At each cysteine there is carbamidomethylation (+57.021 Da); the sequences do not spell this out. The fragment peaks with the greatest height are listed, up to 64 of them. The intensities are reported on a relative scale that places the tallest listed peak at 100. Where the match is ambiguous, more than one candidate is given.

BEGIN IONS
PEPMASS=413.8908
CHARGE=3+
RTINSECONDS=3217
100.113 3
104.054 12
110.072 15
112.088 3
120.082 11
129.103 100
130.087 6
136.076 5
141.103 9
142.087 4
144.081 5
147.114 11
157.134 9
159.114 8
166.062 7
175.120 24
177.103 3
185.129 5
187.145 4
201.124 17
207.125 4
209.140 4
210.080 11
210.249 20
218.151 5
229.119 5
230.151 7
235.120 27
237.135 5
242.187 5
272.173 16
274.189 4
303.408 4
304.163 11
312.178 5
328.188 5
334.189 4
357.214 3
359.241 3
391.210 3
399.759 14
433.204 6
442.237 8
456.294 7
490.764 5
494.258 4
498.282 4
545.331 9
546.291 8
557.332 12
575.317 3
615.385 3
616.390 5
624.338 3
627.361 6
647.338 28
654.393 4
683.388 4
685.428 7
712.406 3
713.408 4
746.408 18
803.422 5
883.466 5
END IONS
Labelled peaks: 175.120: y1, 304.163: y2, 433.204: y3, 546.291: y4, 647.338: y5, 746.408: y6, 883.466: y7, 442.237: y7^2, 490.764: y8^2, 494.258: b4, 575.317: b5-18, 334.189: PHV internal, 104.054: Imm-M, 110.072: Imm-H, 112.088: Imm-R-17
Peptide: MKPHVTIEER (0.99)
Modified residues: none
Chemical formula: C53H90N16O16S
Mass error: +5.2 ppm
Protein's organism: Drosophila melanogaster
Observed mass: 1238.651 Da
Residues the ladder does not order: M1-K2

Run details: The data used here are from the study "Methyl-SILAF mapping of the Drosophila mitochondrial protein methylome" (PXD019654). Biological source: Drosophila melanogaster. Proteins were digested with trypsin. Tandem mass spectra were obtained by HCD.